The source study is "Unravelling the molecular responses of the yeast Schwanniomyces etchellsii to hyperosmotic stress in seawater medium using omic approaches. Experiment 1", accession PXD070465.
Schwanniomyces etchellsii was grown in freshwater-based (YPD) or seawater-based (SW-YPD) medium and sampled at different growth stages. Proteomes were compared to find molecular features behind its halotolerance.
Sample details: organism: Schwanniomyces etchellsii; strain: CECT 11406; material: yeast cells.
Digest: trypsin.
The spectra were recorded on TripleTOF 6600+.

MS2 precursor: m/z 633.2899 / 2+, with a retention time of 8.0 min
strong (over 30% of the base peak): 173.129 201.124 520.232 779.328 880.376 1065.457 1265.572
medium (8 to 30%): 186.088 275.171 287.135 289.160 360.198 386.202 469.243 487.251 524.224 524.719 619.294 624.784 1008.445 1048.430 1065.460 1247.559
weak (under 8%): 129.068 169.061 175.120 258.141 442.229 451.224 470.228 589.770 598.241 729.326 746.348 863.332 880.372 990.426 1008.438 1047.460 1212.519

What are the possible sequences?
SLGQTC[Carbamidomethyl]VC[Carbamidomethyl]ANR - near certain

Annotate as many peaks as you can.
173.13 = a2 | 175.12 = y1 | 186.09 = internal GQ | 201.12 = b2 | 258.14 = b3 | 287.14 = internal GQT | 289.16 = y2 | 360.20 = y3 | 386.20 = b4 | 469.24 = b5-H2O | 470.23 = b5-NH3 | 487.25 = b5 | 520.23 = y4 | 524.22 = y9-H2O++ | 524.72 = y9-NH3++ | 589.77 = y10++ | 619.29 = y5 | 624.78 = prec-NH3++ | 729.33 = b7-NH3 | 746.35 = b7 | 779.33 = y6 | 880.38 = y7 | 990.43 = y8-H2O | 1008.44 = y8 | 1047.46 = y9-H2O | 1048.43 = y9-NH3 | 1065.46 = y9 | 1265.57 = prec